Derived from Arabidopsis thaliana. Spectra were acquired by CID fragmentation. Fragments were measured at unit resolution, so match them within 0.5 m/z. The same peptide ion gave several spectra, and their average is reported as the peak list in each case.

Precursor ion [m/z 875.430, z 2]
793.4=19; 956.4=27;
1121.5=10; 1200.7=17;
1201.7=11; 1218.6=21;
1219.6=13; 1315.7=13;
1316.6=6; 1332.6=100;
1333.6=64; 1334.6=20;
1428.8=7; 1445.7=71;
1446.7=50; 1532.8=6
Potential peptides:
- [iTRAQ8plex]-INVYYNEASC[Carbamidomethyl]GR (probable)
Molecular formula: C68[13C]7H116N21[15N]O24S; Calculated mass: 1748.8459 Da; Share of listed intensity explained: 64%; Bond coverage: 5 of 11
Marked peaks: 793.4 is y7, 956.4 is y8, 1200.7 is b7, 1201.7 is b7 13C, 1218.6 is y10, 1219.6 is y10 13C, 1315.7 is y11-NH3, 1316.6 is y11-NH3 13C, 1332.6 is y11, 1333.6 is y11 13C